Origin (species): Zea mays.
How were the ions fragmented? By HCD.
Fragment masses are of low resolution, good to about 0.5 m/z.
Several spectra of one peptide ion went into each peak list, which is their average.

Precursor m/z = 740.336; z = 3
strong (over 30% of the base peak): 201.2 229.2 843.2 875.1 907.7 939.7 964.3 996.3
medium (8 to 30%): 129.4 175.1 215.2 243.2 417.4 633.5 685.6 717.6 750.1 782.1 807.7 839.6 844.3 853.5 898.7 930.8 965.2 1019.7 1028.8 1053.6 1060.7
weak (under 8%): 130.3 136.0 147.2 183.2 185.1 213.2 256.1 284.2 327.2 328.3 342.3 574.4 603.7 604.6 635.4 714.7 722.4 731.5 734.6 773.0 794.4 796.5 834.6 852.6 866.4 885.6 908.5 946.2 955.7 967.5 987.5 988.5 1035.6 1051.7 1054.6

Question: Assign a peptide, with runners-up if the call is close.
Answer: VELEADEYRM(ox)NGYSEIER
How sure: 0.99

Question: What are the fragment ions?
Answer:
m/z 175.1: y(1)
m/z 417.4: y(3)
m/z 633.5: y(5)
m/z 796.5: y(6)
m/z 853.5: y(7)
m/z 967.5: y(8)
m/z 717.6: y(11)^2+
m/z 782.1: y(12)^2+
m/z 839.6: y(13)^2+
m/z 875.1: y(14)^2+
m/z 939.7: y(15)^2+
m/z 996.3: y(16)^2+
m/z 1060.7: y(17)^2+
m/z 229.2: b(2)
m/z 342.3: b(3)
m/z 201.2: a(2)
m/z 734.6: prec-18^3+
m/z 136.0: immonium Y

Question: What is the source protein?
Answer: ATP synthase subunit b, chloroplastic (atpF, P48186), residues 88 to 105.

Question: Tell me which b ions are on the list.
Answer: b2 and b3.